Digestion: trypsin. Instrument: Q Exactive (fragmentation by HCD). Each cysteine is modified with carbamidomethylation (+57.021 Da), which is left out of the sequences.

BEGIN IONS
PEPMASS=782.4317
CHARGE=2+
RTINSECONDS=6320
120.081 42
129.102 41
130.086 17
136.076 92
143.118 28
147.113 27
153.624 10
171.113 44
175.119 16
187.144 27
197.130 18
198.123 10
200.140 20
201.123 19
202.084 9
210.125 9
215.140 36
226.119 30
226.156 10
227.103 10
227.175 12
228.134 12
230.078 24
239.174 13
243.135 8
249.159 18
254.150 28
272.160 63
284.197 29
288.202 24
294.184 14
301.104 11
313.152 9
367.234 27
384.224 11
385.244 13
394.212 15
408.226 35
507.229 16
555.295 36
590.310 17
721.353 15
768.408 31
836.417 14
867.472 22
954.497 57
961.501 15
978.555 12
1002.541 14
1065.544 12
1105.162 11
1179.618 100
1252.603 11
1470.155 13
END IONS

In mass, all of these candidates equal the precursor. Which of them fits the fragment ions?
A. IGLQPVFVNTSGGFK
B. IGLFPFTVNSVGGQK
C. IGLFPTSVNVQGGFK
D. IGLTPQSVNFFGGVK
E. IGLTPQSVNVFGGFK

IGLTPQSVNVFGGFK, choice E.

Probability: 0.99
Annotated peaks: 1179.618 (y11+), 272.160 (internal-GLT), 954.497 (y9+), 171.113 (b2+), 120.081 (imm F), 129.102 (y1-H2O+), 555.295 (y5+), 215.140 (internal-LT), 408.226 (y4+), 768.408 (y7+), 226.119 (internal-PQ), 284.197 (b3+), 254.150 (internal-GLT-H2O), 143.118 (a2+), 147.113 (y1+), 187.144 (internal-LT-CO), 367.234 (b4-H2O+), 867.472 (y8+), 197.130 (internal-LT-H2O), 130.086 (y1-NH3+), 590.310 (y11++), 294.184 (y2+), 385.244 (b4+), 1065.544 (y10-NH3+), 198.123 (internal-PQ-CO), 313.152 (internal-PQS)